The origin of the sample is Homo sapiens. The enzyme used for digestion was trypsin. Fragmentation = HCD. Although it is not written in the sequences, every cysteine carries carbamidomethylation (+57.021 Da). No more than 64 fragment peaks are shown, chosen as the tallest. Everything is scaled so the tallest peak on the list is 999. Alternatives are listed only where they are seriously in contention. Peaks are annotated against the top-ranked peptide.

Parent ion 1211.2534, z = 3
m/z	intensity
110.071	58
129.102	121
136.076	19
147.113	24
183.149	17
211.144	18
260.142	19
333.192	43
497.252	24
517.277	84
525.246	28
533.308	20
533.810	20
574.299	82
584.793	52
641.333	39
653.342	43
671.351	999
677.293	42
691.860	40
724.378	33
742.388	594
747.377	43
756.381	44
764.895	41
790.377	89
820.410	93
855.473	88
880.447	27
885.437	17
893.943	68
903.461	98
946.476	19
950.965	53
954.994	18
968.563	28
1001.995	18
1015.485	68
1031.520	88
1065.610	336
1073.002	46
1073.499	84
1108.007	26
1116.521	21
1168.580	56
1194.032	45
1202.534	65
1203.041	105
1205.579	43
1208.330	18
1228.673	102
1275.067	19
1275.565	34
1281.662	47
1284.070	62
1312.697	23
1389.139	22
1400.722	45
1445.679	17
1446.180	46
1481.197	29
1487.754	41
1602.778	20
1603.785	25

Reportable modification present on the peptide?
None to report.

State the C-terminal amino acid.
Lysine, i.e. K.

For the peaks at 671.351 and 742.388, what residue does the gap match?
Observed 71.037, residue mass 71.037, matched to alanine (A).

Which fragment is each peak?
147.113 y1, 333.192 y2, 517.277 y4, 574.299 y5, 671.351 y6, 742.388 y7, 855.473 y8, 968.563 y9, 1065.610 y10, 533.308 y10 2+, 1228.673 y11, 1400.722 y13, 1487.754 y14, 1602.778 y15, 260.142 b2, 677.293 b6, 790.377 b7, 903.461 b8, 1031.520 b9, 1168.580 b10, 584.793 b10 2+, 1281.662 b11, 641.333 b11 2+, 691.860 b12 2+, 756.381 b13 2+, 820.410 b14 2+, 893.943 b15 2+, 950.965 b16 2+, 1015.485 b17 2+, 1073.002 b18 2+, 1116.521 b19 2+, 1202.534 b21 2+, 1284.070 b22 2+, 1389.139 b24 2+, 1445.679 b25 2+, 1481.197 b26 2+, 129.102 y1-H2O, 653.342 y6-H2O, 724.378 y7-H2O, 747.377 b13-H2O 2+, 1108.007 b19-NH3 2+, 1194.032 b21-NH3 2+, 1275.067 b22-H2O 2+, 1275.565 b22-NH3 2+, 1205.579 p-NH3 3+, 183.149 internal PL-CO, 211.144 internal PL, 525.246 internal PGPSW, 110.071 Imm-H, 136.076 Imm-Y, 533.810 y10 2+ M+1, 1073.499 b18 2+ M+1, 1203.041 b21 2+ M+1, 1446.180 b25 2+ M+1, 1603.785 y15 M+1

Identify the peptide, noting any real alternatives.
KMSNSEIIQHLTEQFNEDSGDYPLIAPGPSWK
Confidence in the match: almost certain, 99%
Next best: none close